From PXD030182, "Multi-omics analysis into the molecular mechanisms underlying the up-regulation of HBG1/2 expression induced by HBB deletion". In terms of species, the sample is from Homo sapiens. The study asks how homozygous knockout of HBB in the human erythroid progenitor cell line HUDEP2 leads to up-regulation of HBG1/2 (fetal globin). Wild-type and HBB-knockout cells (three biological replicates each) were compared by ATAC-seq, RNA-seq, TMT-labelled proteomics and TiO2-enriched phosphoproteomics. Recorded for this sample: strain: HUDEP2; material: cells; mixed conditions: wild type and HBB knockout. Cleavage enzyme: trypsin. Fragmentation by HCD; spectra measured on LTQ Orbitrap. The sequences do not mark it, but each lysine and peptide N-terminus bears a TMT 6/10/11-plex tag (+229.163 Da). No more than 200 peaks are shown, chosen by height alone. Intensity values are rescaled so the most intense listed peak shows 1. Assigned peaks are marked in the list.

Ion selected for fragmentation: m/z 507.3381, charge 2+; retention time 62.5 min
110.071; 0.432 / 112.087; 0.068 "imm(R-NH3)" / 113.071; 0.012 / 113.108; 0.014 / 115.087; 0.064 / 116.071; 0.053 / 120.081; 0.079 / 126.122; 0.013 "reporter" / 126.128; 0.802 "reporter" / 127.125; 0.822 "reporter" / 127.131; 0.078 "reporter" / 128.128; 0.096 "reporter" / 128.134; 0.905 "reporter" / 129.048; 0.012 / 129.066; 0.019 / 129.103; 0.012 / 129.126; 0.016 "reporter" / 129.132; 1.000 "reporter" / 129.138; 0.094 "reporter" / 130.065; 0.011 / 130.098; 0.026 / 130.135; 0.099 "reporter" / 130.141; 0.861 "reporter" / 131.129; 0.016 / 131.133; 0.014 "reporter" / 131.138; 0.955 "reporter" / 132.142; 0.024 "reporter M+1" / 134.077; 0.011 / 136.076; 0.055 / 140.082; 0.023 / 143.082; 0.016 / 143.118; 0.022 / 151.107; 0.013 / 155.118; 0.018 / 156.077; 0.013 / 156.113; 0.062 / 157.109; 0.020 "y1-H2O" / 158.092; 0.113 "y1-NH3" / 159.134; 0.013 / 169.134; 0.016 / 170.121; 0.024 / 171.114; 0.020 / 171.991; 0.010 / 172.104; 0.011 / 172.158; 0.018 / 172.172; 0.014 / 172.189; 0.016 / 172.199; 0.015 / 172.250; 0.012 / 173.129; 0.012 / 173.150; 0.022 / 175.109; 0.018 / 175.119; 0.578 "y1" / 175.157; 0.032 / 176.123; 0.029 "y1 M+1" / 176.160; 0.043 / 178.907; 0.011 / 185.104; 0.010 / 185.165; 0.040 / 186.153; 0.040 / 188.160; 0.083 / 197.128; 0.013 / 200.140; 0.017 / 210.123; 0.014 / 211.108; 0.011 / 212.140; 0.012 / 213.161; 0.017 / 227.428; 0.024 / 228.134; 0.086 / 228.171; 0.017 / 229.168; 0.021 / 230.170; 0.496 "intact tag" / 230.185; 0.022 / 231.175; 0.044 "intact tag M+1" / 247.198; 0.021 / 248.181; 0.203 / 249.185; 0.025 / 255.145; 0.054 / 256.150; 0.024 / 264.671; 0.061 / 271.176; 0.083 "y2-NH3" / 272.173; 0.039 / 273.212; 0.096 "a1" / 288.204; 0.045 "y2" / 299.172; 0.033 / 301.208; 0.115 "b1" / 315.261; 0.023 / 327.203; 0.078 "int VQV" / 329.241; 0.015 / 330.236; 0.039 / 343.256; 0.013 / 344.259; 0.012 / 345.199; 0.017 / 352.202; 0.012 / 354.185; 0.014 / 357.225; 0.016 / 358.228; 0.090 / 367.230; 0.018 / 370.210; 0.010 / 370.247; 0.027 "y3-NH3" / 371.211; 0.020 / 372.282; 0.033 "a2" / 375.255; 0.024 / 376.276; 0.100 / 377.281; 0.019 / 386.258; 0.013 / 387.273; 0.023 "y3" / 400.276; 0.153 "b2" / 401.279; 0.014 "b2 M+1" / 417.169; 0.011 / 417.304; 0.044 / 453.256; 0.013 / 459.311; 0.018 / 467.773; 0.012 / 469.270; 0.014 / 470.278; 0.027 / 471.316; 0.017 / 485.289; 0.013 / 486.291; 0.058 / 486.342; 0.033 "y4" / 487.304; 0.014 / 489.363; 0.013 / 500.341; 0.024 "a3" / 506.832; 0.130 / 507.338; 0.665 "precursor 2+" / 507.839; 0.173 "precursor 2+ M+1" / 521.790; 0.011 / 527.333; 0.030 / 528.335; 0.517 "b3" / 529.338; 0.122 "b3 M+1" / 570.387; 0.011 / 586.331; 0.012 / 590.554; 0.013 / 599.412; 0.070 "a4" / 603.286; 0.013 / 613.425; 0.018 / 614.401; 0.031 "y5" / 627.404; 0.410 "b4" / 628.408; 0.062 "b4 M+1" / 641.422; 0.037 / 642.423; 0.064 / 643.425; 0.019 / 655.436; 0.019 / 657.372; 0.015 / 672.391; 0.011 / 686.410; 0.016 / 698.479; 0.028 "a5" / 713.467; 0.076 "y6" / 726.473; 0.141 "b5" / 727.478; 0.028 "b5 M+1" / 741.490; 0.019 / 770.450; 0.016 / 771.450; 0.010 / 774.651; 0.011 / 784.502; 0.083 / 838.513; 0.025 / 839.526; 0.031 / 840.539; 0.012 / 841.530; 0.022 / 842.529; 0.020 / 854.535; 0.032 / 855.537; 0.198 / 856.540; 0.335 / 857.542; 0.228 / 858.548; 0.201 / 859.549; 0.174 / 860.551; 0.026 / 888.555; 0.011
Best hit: AVQVVLR (secure, 99%)
Mods: only the fixed ones
Calculated mass: 1012.6596 Da
Mass error: +2.0 ppm
Share of listed intensity explained: 68%
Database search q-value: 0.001
Source protein: E3 SUMO-protein ligase PIAS4 (PIAS4, Q8N2W9)